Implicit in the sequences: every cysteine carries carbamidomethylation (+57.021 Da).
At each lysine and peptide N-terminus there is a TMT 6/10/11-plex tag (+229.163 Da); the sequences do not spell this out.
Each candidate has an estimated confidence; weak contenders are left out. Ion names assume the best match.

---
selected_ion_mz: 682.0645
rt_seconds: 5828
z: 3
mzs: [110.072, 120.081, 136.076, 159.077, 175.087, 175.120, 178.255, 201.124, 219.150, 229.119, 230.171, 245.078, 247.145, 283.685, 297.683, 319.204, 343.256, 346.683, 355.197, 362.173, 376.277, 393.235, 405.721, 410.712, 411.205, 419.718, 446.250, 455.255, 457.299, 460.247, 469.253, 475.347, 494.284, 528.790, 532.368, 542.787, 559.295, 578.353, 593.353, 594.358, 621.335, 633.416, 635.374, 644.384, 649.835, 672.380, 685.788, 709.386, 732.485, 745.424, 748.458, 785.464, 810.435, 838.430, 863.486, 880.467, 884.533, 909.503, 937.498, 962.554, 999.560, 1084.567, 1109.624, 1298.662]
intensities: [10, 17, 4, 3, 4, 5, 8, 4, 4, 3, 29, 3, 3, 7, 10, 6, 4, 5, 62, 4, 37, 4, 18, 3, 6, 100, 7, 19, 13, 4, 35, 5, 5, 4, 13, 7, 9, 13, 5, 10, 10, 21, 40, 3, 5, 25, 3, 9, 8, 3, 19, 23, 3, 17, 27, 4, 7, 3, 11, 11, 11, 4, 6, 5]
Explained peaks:
230.171,intact tag
376.277,y1
475.347,y2
532.368,y3
559.295,b3
633.416,y4
644.384,a4
672.380,b4
732.485,y5
785.464,b5
863.486,y15-H2O 2+
884.533,b6
999.560,b7
Shortlist: {"AEEILVDANGAVTGVK": "99%"}
Calculated monoisotopic mass: 2043.1618 Da
Error: +4.8 ppm
Intensity explained: 28%
Cleavages seen: 10 of 15
Protein: Urocanate reductase (Dhaf_4309, B8FUP4)
Protein positions: 195-210
Taxon: Desulfitobacterium hafniense
Precursor neutral mass: 2043.172 Da
Residues the ladder does not order: A1-E3, A8-A11

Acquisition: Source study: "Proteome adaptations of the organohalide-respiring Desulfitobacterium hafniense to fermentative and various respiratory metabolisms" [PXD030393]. Derived from Desulfitobacterium hafniense DCB-2. Conditions of this sample: strain: DCB-2; material: cells; extract: OFF-Gel peptide fraction; fraction: 02. Proteins were digested with trypsin. Acquisition: HCD on Orbitrap Fusion Lumos.